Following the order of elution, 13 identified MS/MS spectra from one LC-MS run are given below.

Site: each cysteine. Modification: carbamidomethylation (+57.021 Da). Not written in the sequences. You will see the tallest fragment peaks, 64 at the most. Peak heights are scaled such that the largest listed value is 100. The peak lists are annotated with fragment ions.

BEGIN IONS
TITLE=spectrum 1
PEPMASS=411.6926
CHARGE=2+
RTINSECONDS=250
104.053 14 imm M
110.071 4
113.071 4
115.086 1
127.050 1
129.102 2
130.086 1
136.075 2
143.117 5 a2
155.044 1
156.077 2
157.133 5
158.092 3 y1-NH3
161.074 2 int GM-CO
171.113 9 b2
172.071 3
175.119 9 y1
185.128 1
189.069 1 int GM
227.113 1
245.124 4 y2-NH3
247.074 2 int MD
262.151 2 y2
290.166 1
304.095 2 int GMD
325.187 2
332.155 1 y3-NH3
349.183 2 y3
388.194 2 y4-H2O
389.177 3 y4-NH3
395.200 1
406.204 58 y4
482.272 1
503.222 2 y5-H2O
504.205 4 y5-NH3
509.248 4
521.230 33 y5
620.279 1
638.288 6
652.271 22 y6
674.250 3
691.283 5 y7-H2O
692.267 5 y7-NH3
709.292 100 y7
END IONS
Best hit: IGMDGSSR
Reliability: 0.99

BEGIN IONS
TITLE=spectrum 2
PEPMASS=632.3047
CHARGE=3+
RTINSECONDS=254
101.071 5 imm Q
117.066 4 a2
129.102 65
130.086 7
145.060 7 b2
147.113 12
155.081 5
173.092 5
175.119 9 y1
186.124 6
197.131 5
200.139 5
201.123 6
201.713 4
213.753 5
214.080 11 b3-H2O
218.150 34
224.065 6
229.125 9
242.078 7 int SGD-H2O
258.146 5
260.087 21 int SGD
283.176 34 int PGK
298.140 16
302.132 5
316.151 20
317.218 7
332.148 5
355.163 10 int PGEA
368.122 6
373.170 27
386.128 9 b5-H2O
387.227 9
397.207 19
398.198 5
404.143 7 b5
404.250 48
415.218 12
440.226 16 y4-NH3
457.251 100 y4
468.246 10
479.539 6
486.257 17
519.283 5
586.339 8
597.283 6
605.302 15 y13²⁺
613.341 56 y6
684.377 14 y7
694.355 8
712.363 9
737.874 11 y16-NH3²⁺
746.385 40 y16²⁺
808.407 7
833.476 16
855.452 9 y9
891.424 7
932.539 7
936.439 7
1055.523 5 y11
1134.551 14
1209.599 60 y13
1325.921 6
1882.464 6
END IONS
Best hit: GSSGDPGKPGEAGNAGVPGQR
Reliability: 0.90

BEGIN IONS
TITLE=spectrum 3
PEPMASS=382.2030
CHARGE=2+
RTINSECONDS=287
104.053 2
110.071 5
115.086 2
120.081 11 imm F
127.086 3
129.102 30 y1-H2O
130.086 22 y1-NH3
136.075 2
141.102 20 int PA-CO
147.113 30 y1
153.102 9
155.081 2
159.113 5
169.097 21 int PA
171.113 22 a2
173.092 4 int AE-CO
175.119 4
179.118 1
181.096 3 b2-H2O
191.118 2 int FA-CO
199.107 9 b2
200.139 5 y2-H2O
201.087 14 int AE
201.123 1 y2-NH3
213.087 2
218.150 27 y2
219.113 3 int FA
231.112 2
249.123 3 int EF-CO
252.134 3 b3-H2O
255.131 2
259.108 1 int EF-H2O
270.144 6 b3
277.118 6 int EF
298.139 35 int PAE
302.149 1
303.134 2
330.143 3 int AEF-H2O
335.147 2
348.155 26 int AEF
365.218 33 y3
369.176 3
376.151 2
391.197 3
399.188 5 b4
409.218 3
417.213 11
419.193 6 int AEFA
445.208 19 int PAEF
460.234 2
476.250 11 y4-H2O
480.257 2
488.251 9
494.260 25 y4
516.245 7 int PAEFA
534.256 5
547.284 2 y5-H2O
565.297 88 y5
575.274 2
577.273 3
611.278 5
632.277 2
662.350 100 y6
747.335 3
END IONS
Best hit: TPAEFAK
Reliability: 0.99

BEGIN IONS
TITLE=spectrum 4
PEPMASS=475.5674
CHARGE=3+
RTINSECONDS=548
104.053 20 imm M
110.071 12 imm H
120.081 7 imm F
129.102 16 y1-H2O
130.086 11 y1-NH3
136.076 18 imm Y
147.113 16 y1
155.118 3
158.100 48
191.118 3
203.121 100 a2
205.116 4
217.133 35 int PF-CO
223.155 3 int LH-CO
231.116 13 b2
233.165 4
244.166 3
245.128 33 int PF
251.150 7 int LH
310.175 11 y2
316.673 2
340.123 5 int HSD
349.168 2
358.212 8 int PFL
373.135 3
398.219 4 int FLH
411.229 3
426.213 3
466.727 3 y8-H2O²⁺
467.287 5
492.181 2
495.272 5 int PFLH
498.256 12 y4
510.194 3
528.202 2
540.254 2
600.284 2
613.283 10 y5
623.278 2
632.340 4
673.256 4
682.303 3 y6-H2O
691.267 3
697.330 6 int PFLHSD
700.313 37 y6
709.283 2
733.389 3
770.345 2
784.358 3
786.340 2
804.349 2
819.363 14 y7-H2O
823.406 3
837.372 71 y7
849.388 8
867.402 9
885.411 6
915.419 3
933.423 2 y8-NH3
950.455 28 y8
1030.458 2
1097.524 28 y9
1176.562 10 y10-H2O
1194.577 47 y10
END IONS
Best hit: MVPFLHSDSTYK
Reliability: 0.99

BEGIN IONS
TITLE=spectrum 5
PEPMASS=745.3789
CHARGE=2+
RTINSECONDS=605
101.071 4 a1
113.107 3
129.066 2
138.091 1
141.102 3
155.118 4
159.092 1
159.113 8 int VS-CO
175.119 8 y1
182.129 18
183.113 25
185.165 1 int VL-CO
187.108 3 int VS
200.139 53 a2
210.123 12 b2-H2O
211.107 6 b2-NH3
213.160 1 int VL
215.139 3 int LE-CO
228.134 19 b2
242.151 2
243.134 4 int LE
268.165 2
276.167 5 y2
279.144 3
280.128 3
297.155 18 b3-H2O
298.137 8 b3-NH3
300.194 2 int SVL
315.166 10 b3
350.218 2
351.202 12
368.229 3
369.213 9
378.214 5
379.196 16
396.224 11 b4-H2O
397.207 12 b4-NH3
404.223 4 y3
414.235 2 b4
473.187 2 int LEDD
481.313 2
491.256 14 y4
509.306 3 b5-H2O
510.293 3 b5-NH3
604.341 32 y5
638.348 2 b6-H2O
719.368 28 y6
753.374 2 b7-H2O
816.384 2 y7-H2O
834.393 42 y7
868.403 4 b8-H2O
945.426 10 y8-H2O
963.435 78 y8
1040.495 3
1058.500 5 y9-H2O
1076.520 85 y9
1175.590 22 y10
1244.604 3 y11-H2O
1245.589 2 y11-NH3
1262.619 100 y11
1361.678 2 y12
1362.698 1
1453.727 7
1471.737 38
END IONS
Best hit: QVSVLEDDLSQTR
Reliability: 0.99

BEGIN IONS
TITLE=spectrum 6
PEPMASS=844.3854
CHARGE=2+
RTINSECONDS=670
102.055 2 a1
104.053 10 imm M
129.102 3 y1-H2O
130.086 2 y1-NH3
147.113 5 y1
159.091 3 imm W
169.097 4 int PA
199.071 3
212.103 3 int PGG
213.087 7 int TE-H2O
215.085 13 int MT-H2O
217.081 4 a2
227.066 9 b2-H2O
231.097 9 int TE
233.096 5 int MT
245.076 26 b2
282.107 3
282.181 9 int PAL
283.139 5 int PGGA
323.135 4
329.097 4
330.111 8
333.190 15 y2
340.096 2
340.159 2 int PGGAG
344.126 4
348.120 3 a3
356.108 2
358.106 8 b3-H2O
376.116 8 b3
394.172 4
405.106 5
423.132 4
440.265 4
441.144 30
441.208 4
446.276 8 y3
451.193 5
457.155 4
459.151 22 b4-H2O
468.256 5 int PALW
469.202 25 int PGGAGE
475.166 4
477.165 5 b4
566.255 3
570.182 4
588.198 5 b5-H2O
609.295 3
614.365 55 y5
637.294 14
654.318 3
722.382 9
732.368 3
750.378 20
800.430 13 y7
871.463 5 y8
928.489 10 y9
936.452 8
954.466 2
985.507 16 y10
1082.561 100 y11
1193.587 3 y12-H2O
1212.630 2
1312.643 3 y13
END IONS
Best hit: EDMTEPGGAGEPALWK
Reliability: 0.99

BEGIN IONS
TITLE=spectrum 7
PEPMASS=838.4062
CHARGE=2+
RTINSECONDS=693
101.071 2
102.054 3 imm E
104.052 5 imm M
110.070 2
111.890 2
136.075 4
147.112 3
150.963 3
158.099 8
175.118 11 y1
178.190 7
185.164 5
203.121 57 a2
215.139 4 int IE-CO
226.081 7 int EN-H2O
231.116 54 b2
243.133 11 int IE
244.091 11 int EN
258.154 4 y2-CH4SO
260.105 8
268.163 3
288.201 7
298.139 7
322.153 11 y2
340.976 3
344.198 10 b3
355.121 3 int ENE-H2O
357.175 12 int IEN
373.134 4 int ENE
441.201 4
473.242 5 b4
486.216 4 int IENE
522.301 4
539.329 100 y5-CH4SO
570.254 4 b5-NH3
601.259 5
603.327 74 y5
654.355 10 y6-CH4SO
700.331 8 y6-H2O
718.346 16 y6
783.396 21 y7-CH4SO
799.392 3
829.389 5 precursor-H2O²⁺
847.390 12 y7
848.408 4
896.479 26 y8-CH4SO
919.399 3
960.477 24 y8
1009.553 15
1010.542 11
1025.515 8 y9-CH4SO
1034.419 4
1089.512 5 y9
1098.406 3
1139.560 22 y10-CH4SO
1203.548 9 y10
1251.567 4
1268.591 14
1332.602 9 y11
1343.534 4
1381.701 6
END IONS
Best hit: MVIENELEDPAIM(+15.99)R
Reliability: 0.99

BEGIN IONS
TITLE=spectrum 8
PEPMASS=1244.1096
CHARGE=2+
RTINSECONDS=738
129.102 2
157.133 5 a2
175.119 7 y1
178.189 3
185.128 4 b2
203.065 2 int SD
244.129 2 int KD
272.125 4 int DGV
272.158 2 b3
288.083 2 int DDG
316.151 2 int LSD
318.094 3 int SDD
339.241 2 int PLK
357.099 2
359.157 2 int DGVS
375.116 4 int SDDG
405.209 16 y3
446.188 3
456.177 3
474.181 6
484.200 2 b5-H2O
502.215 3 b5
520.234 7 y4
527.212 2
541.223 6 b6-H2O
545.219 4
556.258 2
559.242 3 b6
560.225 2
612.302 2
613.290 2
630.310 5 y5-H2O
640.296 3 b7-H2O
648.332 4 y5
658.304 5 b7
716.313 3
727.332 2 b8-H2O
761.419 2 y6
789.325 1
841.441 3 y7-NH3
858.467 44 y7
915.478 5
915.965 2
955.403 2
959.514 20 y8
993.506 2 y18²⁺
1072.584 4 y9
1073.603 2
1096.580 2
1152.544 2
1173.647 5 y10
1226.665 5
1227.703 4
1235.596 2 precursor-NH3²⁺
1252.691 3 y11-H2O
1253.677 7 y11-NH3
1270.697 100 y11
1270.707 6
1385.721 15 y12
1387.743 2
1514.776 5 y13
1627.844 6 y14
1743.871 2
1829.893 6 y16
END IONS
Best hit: ALSDDGVSDLEDPTLTPLKDTER
Reliability: 0.99

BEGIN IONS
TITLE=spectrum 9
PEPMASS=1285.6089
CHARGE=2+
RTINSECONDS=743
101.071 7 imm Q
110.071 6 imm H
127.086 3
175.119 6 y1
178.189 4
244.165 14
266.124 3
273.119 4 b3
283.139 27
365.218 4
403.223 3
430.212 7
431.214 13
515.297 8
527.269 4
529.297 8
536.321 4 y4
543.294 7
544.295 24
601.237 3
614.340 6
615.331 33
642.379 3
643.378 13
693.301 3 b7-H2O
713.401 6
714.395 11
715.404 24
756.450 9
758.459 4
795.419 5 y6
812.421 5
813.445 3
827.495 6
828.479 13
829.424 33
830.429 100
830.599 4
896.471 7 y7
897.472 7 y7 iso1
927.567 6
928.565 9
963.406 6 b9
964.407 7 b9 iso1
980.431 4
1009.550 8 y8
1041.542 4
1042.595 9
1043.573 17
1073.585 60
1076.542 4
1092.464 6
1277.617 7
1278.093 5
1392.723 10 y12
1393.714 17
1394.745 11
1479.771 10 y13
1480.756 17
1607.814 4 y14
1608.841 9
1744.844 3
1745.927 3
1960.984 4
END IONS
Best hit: GSQFAYGDHQSPNTAITQMTFLR
Reliability: 0.90

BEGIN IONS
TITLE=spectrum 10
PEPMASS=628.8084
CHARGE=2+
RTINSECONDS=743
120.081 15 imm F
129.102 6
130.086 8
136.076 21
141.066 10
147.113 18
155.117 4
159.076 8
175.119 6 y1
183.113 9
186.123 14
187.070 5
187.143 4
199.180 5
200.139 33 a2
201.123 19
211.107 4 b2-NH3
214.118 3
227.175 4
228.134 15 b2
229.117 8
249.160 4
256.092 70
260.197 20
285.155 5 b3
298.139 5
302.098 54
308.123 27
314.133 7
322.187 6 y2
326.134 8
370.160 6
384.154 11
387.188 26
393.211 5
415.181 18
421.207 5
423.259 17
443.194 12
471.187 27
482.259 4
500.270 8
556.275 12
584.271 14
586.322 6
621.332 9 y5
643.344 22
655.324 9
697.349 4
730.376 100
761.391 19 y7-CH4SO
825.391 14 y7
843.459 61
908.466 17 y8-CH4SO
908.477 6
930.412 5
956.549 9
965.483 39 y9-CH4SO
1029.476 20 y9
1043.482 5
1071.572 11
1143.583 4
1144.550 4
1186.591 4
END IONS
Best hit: NLGFGM(+15.99)GIEFR
Reliability: 0.90

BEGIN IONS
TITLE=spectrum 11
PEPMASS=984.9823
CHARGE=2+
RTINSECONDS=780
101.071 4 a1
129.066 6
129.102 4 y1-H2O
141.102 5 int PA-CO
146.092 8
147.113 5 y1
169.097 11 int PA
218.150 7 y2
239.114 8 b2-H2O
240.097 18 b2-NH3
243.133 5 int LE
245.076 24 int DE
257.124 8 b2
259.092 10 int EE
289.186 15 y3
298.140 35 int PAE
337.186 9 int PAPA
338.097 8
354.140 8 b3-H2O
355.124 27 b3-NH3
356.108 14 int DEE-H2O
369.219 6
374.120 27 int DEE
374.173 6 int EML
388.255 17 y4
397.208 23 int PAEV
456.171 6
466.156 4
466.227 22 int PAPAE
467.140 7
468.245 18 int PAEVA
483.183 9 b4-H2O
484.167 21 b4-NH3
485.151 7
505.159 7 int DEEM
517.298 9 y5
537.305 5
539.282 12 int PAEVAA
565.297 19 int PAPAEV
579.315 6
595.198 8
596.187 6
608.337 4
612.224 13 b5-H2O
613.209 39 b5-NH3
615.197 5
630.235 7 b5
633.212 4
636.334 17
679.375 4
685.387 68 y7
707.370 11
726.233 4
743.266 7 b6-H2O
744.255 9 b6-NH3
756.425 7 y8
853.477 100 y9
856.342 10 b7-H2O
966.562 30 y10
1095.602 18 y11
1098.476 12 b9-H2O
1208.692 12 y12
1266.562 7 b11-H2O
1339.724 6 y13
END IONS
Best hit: QQDEEMLELPAPAEVAAK
Reliability: 0.99

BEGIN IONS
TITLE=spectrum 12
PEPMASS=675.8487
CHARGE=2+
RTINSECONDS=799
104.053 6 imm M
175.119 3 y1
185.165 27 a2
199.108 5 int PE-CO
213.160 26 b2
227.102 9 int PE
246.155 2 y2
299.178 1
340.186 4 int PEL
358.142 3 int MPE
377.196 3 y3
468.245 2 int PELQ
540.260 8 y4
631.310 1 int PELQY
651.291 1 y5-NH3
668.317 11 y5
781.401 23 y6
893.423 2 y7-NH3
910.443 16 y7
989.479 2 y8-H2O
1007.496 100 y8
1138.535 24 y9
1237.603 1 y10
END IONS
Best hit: LVMPELQYMAR
Reliability: 0.99

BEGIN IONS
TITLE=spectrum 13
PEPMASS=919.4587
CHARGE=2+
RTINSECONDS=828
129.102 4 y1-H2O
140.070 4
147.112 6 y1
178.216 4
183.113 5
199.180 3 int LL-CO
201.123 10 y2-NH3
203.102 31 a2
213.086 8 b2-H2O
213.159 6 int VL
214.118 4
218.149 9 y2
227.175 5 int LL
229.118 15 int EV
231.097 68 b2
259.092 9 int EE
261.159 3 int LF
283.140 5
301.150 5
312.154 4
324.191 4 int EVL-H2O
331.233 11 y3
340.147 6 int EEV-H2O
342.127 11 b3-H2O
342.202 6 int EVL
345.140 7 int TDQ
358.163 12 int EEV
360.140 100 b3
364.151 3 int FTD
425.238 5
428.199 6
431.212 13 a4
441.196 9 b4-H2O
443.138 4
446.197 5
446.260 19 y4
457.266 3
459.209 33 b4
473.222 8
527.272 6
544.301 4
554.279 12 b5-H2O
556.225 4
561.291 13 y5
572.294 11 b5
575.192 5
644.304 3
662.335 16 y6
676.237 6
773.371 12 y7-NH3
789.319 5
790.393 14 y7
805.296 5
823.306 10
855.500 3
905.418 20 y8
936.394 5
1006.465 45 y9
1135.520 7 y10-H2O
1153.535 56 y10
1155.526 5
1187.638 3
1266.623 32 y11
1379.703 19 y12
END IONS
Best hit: TEEVLLFTDQTDDLAK
Reliability: 0.99

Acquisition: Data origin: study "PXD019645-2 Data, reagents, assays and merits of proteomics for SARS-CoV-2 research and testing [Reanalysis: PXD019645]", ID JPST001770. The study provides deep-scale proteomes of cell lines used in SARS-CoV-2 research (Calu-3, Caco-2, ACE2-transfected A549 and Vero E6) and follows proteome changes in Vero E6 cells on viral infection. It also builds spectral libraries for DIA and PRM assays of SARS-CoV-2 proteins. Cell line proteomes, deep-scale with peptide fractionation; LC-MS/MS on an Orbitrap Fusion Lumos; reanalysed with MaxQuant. The digestion used trypsin. The instrument in this experiment was Orbitrap Fusion Lumos.